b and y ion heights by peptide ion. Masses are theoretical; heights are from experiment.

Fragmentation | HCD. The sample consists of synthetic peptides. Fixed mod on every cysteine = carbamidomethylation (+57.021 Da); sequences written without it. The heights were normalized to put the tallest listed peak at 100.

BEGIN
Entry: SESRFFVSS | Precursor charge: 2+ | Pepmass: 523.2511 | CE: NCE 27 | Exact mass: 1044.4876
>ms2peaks
106.050 | 14.5 y1+
193.082 | 58.4 y2+
217.082 | 8.7 b2+
292.150 | 3.0 y3+
304.145 | 0.4 b5++
377.680 | 7.0 b6++
427.214 | 5.4 b7++
439.219 | 0.7 y4+
460.215 | 4.0 b4+
470.730 | 9.6 b8++
607.283 | 5.7 b5+
742.388 | 1.2 y6+
754.352 | 47.0 b6+
829.420 | 18.8 y7+
853.420 | 100.0 b7+
940.452 | 17.8 b8+
958.463 | 0.9 y8+
END

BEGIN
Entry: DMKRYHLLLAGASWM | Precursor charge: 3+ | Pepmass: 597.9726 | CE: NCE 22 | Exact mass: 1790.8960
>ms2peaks
150.058 | 37.0 y1+
336.138 | 14.6 y2+
423.170 | 2.4 y3+
472.742 | 0.7 b7++
585.826 | 3.7 b9++
621.345 | 5.1 b10++
649.856 | 3.6 b11++
685.374 | 34.4 b12++
728.890 | 100.0 b13++
821.930 | 57.6 b14++
END

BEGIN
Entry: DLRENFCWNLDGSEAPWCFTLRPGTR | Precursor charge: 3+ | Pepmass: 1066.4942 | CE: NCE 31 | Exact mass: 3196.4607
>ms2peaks
175.119 | 14.1 y1+
229.118 | 1.2 b2+
385.219 | 5.4 b3+
400.741 | 1.1 y7++
430.241 | 25.4 y4+
474.275 | 2.2 y8++
514.262 | 2.0 b4+
561.245 | 1.4 b8++
628.305 | 2.2 b5+
695.856 | 16.6 y11++
731.375 | 35.9 y12++
775.373 | 6.4 b6+
867.923 | 100.0 y15++
925.436 | 6.5 y16++
935.404 | 7.6 b7+
1039.000 | 4.6 y18++
1121.483 | 4.1 b8+
1132.039 | 3.7 y19++
1212.055 | 1.8 y20++
1235.526 | 2.0 b9+
1342.610 | 2.2 y22++
1348.610 | 7.4 b10+
1384.621 | 1.8 b22++
1463.637 | 27.3 b11+
1736.733 | 1.9 b14+
END

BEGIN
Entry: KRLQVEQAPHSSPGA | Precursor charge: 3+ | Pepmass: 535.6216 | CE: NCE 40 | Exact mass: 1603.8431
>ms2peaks
147.076 | 5.8 y2+
199.647 | 2.8 b3++
244.129 | 100.0 y3+
263.677 | 7.2 b4++
285.203 | 4.7 b2+
313.211 | 7.0 b5++
331.161 | 8.7 y4+
377.732 | 10.1 b6++
398.287 | 3.0 b3+
418.193 | 1.7 y5+
441.761 | 8.0 b7++
477.280 | 14.4 b8++
525.806 | 9.2 b9++
526.346 | 21.5 b4+
555.252 | 6.8 y6+
594.336 | 28.2 b10++
604.289 | 0.9 y12++
625.414 | 10.1 b5+
637.852 | 16.7 b11++
652.305 | 16.4 y7+
681.368 | 12.8 b12++
723.342 | 4.9 y8+
729.894 | 1.0 b13++
754.457 | 13.9 b6+
758.405 | 5.5 b14++
851.401 | 1.6 y9+
882.516 | 6.7 b7+
953.553 | 25.2 b8+
980.443 | 1.1 y10+
1050.605 | 1.5 b9+
1187.664 | 0.7 b10+
END

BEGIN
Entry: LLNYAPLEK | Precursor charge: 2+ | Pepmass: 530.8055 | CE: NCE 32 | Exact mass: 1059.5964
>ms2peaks
147.113 | 4.6 y1+
227.175 | 37.1 b2+
276.155 | 10.3 y2+
341.218 | 10.6 b3+
360.700 | 0.7 y6++
389.239 | 3.0 y3+
417.721 | 0.9 y7++
474.263 | 1.1 y8++
486.292 | 100.0 y4+
504.282 | 1.2 b4+
557.329 | 37.2 y5+
575.319 | 0.8 b5+
672.372 | 0.5 b6+
720.393 | 29.2 y6+
834.436 | 97.1 y7+
947.520 | 15.6 y8+
END